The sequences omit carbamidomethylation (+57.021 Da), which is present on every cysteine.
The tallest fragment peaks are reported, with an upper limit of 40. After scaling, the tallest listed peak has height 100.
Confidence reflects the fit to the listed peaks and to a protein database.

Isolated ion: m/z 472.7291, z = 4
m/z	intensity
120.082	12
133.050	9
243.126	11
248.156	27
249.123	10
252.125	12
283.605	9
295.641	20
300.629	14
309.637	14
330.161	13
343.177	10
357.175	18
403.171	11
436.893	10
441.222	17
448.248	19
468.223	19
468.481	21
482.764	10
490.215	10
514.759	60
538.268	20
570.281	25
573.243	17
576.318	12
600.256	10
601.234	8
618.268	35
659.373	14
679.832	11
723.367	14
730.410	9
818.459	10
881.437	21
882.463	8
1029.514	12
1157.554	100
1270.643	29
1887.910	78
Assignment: CKNQSLEFSAM(+15.99)KAETK, probability 99%
Molecular formula: C78H130N22O28S2; Monoisotopic mass: 1886.8866 Da; Cleavages seen: 8 of 15; From protein: A-kinase anchoring protein 4 (AKAP4, A0A286ZWH7); Species: Sus scrofa; Precursor neutral mass: 1886.887 Da; Order taken from the database: C1-N3, Q4-S5, S9-A10, M11-K12, A13-E14, T15-K16
What each peak is: 248.16 y2, 448.25 y4, 723.37 y6, 881.44 y8, 441.22 y8^2, 514.76 y9^2, 1157.55 y10, 1270.64 y11, 403.17 b3, 618.27 b5, 309.64 b5^2, 659.37 y6-CH4SO, 730.41 y7-CH4SO, 570.28 y10-H2O^2, 600.26 b5-H2O, 601.23 b5-NH3, 300.63 b5-H2O^2, 357.18 b6-H2O^2, 468.22 prec-H2O^4, 468.48 prec-NH3^4, 120.08 immonium F

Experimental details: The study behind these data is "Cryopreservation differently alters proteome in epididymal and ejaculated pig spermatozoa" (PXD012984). Sample organism: Sus scrofa domesticus. Sperm pellets extracted in urea/thiourea/CHAPS buffer, cleaned by 1D SDS-PAGE, in-gel trypsin digestion; nanoLC C18 180 min gradient on TripleTOF 5600, data-dependent acquisition for the spectral library and SWATH for quantification. Conditions of this sample: material: spermatozoa. Protease used: trypsin. The instrument used was TripleTOF 5600.